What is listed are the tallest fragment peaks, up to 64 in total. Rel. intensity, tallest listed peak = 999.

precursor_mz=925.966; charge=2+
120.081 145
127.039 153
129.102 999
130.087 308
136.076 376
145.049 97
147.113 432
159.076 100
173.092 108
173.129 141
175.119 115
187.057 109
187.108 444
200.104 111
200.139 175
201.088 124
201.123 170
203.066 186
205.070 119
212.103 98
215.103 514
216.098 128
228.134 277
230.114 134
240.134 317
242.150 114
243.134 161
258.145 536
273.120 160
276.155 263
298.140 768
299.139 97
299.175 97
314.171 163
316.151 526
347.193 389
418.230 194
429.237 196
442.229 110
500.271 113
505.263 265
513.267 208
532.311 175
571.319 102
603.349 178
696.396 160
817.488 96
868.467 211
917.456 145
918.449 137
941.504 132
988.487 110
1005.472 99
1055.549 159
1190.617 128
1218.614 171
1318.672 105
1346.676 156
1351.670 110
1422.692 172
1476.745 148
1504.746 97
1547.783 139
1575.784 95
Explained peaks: 129.102 -> y1-H2O+; 130.087 -> y1-NH3+; 136.076 -> immonium Y; 147.113 -> y1+; 159.076 -> int. SA; 173.092 -> int. AE-CO; 173.129 -> int. SL-CO; 201.088 -> int. AE; 201.123 -> int. SL; 203.066 -> b2+; 212.103 -> int. SAA-H2O; 216.098 -> int. QS; 230.114 -> int. SAA; 242.150 -> int. AAV; 258.145 -> y2-H2O+; 276.155 -> y2+; 298.140 -> b3-H2O+; 316.151 -> b3+; 347.193 -> y3+; 418.230 -> y4+; 429.237 -> b4+; 500.271 -> b5+; 505.263 -> y5+; 917.456 -> p-NH3++; 941.504 -> b9+; 1055.549 -> b10+; 1190.617 -> a11+; 1218.614 -> b11+; 1318.672 -> a12+; 1346.676 -> b12+; 1351.670 -> y12+; 1422.692 -> y13+; 1476.745 -> a14+; 1504.746 -> b14+; 1547.783 -> a15+; 1575.784 -> b15+
Shortlist:
1) DSLLAAVRDNYQSAAEK | high, 99%
Modified residues: none; Molecular formula: C78H127N23O29; Calculated monoisotopic mass: 1849.9170 Da; Bonds covered: 12 of 16; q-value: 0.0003; Neutral mass: 1849.917 Da; Residues the ladder does not order: D1-S2, A6-D9

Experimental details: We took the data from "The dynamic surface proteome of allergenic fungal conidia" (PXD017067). The sample: organism: Alternaria alternata; material: resting conidia. The sample was digested using trypsin. The experiment used Q Exactive as its mass spectrometer.